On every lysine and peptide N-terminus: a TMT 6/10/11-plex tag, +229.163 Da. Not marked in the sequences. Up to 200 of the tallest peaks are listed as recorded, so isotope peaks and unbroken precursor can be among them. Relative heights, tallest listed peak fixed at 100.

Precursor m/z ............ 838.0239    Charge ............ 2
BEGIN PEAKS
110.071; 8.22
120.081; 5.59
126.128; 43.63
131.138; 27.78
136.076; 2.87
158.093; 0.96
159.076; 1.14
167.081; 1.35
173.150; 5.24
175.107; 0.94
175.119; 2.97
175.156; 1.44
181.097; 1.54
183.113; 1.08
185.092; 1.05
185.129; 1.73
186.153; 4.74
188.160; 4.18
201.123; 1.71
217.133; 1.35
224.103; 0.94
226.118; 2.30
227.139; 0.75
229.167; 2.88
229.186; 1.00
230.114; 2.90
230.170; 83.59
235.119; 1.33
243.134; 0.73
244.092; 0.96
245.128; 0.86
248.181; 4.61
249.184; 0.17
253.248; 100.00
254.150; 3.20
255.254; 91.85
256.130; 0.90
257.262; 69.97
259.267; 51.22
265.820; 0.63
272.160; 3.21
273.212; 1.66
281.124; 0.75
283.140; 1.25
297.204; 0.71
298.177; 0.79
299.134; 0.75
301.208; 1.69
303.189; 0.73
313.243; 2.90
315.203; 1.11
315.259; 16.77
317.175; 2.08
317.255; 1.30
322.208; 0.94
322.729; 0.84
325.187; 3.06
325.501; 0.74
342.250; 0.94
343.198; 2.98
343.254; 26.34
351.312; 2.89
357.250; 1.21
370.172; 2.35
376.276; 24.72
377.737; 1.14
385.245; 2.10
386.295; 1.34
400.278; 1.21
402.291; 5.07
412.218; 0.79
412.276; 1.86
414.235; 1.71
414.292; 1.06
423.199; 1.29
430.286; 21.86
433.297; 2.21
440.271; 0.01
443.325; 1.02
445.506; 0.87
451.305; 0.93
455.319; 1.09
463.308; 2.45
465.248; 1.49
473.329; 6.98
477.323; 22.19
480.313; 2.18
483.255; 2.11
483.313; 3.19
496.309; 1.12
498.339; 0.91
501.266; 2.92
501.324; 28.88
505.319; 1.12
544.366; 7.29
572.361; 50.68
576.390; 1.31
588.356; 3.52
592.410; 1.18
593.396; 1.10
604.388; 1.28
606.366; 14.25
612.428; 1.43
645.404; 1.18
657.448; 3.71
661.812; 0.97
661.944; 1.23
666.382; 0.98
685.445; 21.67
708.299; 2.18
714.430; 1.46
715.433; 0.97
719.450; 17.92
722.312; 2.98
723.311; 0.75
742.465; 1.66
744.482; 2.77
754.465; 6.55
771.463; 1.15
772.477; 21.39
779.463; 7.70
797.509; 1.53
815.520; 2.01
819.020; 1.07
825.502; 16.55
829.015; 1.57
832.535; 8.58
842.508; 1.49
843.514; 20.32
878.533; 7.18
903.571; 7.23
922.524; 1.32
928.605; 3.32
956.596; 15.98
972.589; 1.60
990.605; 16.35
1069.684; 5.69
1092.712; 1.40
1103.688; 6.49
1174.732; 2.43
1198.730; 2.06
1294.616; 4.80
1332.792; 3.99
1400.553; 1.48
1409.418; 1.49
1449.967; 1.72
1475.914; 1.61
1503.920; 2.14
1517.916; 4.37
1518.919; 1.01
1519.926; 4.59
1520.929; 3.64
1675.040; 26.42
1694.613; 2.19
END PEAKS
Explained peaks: tag reporter at 126.128; tag reporter at 131.138; int SA at 159.076; int IS-H2O at 183.113; int AI at 185.129; int IS at 201.123; int SAA at 230.114; intact tag at 230.170; int IE at 243.134; int AIS-H2O at 254.150; int AIS at 272.160; a(1) at 315.259; int SAAI at 343.198; b(1) at 343.254; y(1) at 376.276; int ISAI at 385.245; a(2) at 402.291; b(2)-H2O at 412.276; b(2) at 430.286; a(3) at 473.329; y(2) at 477.323; b(3)-H2O at 483.313; b(3) at 501.324; a(4) at 544.366; b(4) at 572.361; y(3)-H2O at 588.356; y(3) at 606.366; a(5) at 657.448; b(5) at 685.445; y(4) at 719.450; a(6) at 744.482; b(6)-H2O at 754.465; b(6) at 772.477; a(7) at 815.520; b(7)-H2O at 825.502; parent-H2O++ at 829.015; y(5) at 832.535; b(7) at 843.514; y(6) at 903.571; a(8) at 928.605; b(8) at 956.596; y(7)-H2O at 972.589; y(7) at 990.605; b(9) at 1069.684; y(8) at 1103.688; y(9) at 1174.732; b(10) at 1198.730; y(11) at 1332.792; parent at 1675.040
Possible peptides: {"LSAAISAIIETK": "almost certain"}
Theoretical neutral mass: 1674.0333 Da | Error: -0.0 ppm | Explained intensity: 55% | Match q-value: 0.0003 | Organism: Pisum sativum | Precursor neutral mass: 1674.033 Da

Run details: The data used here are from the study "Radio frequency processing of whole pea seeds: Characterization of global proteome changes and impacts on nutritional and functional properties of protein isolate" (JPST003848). Sample source (organism): Lathyrus oleraceus subsp. oleraceus. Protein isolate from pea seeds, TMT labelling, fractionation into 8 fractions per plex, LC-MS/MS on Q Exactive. Conditions of this sample: material: seed protein isolate. Proteins were digested with trypsin. Instrument | Q Exactive.